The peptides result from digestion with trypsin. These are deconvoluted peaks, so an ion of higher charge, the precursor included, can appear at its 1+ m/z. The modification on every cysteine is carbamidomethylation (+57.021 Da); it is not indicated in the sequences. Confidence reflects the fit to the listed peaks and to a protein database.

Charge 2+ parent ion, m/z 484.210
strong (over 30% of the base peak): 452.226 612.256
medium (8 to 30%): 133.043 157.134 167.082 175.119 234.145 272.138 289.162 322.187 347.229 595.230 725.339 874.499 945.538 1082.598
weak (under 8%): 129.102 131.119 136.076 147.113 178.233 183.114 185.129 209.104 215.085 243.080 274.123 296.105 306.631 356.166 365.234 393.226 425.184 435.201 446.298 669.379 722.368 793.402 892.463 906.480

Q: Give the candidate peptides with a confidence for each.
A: [Gln->pyro-Glu]-QMLCYNR [99%]

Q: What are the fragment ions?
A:
m/z 612.26: y4
m/z 452.23: y3
m/z 725.34: y5
m/z 289.16: y2
m/z 133.04: immonium C(cam)
m/z 175.12: y1
m/z 272.14: y2-NH3
m/z 595.23: y4-NH3
m/z 306.63: y4++
m/z 435.20: y3-NH3
m/z 215.09: a2
m/z 356.17: b3
m/z 136.08: immonium Y
m/z 274.12: int(LC)
m/z 243.08: b2

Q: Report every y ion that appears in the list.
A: y1, y2, y3, y4 and y5.

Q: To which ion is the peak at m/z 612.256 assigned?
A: The peak at m/z 612.256 is assigned to y4, which represents the last 4 residues (CYNR), charge 1+.

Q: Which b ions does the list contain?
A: b2 and b3.

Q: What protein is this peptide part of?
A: Mitochondrial-processing peptidase subunit beta (LOC118271558, A0A2H1VE55, Spodoptera frugiperda), residues 402 to 408 (not unique: other genes encoding it, 1).